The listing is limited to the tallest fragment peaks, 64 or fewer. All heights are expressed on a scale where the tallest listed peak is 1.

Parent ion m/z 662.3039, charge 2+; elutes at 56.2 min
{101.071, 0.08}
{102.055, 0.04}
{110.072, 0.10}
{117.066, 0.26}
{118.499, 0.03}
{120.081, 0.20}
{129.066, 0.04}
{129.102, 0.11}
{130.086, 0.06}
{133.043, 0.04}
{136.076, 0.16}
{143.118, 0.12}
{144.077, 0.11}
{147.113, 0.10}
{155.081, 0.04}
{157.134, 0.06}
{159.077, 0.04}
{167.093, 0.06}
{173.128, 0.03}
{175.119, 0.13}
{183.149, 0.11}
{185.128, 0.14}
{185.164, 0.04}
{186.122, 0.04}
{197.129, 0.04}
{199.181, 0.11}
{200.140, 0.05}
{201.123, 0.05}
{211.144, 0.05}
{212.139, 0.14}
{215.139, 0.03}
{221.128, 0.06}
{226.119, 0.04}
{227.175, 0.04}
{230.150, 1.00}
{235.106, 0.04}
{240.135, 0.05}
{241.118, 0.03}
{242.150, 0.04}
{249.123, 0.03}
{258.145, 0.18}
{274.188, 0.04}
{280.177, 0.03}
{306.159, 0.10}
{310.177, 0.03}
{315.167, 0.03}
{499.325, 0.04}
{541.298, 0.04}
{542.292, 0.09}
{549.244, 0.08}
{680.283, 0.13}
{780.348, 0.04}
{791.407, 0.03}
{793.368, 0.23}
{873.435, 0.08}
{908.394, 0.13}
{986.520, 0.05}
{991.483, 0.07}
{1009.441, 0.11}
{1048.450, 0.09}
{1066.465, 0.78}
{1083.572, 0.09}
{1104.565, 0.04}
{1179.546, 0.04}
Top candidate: (cam)-SLGTDLMNEMR, 0.55; or another sequence or form, 0.45
Fragment annotation:
  230.150 a2
  1066.465 y9
  117.066 a1
  793.368 y6
  258.145 b2
  680.283 y5
  908.394 y7
  175.119 y1
  1009.441 y8
  306.159 y2
  1048.450 y9-H2O
  549.244 y4
  240.135 b2-H2O
  102.055 imm. E
  1179.546 y10
  159.077 GT internal
  315.167 b3

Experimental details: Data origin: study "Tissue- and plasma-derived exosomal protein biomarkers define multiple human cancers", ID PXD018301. Species listed for the study: Homo sapiens and Mus musculus. The sample: strain: 4T1 (breast cancer cell line); material: exosomes from cell culture supernatant; extract: sequential ultracentrifugation, tryptic digest. Proteins were subjected to digestion with trypsin. Fragment ions were generated by HCD.